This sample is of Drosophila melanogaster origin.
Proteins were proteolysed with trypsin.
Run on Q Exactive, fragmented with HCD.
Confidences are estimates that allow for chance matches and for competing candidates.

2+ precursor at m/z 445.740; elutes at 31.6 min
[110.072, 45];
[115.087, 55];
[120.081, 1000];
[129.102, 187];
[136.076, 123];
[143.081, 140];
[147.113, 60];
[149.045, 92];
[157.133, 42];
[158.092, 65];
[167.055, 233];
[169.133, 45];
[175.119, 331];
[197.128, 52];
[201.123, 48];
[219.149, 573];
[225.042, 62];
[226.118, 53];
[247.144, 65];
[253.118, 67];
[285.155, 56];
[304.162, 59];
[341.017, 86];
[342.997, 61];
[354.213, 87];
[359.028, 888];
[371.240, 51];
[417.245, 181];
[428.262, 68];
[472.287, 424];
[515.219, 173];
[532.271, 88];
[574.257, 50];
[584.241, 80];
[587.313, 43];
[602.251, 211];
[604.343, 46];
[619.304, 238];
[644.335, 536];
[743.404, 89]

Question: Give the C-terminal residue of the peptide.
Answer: It is arginine (R).

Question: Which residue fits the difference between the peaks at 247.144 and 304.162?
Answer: A difference of 57.018 is observed; it matches glycine (G), residue mass 57.021.

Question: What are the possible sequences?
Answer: FVGDTPVR
ID confidence: confident

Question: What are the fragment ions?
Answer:
y1	175.119
y3	371.240
y4	472.287
y5	587.313
y6	644.335
y7	743.404
b2	247.144
b3	304.162
y1-17	158.092
y3-17	354.213
y5-18^2	285.155
a2	219.149
PV-28 internal	169.133
PV internal	197.128
F immonium	120.081

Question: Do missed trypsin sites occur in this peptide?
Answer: No, none.

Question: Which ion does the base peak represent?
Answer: For m/z 120.081, the assignment is F immonium: the immonium ion of phenylalanine.